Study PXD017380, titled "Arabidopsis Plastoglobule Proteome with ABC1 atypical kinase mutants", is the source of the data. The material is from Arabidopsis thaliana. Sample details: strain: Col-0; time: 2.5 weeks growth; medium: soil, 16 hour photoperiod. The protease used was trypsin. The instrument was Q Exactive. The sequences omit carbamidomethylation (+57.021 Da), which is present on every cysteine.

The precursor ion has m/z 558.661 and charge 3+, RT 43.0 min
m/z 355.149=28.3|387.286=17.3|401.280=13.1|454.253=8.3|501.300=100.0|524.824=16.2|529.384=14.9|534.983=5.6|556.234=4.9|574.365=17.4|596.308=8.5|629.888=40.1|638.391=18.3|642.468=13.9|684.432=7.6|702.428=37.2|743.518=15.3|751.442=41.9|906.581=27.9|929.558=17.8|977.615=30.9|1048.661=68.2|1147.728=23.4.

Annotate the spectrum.
501.300: y13 3+, 1048.661: y9, 751.442: y13 2+, 629.888: y11-NH3 2+, 977.615: y8, 906.581: y7, 1147.728: y10, 638.391: y11 2+, 574.365: y10 2+, 524.824: y9 2+, 743.518: y6, 529.384: y4, 642.468: y5, 596.308: PEQVAA internal, 534.983: y14 3+

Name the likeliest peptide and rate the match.
ATPEQVAAYTLKLLR (confidence 0.99)